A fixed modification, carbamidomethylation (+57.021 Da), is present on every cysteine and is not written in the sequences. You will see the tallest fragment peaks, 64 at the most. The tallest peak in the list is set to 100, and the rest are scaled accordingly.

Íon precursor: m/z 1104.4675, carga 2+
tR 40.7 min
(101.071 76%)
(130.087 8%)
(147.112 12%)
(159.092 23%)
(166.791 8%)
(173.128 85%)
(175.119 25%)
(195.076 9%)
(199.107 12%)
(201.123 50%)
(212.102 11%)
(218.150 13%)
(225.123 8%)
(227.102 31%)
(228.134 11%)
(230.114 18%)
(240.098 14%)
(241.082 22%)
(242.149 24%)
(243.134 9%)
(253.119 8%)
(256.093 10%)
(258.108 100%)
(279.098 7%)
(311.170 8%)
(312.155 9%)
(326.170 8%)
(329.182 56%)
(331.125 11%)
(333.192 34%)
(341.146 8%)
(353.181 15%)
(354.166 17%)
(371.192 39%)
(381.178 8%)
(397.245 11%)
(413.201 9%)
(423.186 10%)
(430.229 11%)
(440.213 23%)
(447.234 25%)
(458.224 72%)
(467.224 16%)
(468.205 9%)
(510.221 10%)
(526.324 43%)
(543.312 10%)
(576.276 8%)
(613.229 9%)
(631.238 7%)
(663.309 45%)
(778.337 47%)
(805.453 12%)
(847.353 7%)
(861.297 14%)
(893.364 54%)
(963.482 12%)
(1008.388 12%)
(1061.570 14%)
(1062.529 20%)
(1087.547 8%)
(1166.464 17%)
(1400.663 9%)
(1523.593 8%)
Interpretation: SLQELNPEMGTDN(deam)DSENWK
Probability correct: 99%
Molecular formula: C91H138N24O38S | Theoretical neutral mass: 2206.9325 Da | Bond coverage: 13 of 18 | Source protein: L-lactate dehydrogenase B chain (LDHB, P07195) | Residues: 211-229 | Precursor neutral mass: 2206.920 Da | Order not fixed by the main ion series: S1-L2, L5-N6, P7-M9, G10-T11
Marked peaks: 147.112 y1; 333.192 y2; 447.234 y3; 576.276 y4; 663.309 y5; 778.337 y6; 893.364 y7; 1008.388 y8; 1166.464 y10; 1523.593 y13; 201.123 b2; 329.182 b3; 458.224 b4; 130.087 y1-NH3; 311.170 b3-H2O; 312.155 b3-NH3; 440.213 b4-H2O; 173.128 a2; 430.229 a4; 199.107 int. PE-CO; 212.102 int. NP; 225.123 int. EL-H2O; 227.102 int. PE; 228.134 int. LN; 230.114 int. QE-CO; 240.098 int. QE-H2O; 242.149 int. LQ; 243.134 int. EL; 258.108 int. QE; 331.125 int. SEN; 341.146 int. NPE; 353.181 int. LQE-H2O; 371.192 int. LQE; 631.238 int. PEMGTD; 101.071 imm(Q); 159.092 imm(W)

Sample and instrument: The sample originates from Homo sapiens. The sample: clinical group: histologically normal; time: adult; material: monocytes; extract: basic reversed-phase peptide fractionation; method: basic reversed-phase fractionation, LTQ Orbitrap Velos; fraction: 24. Peptides were fragmented with HCD.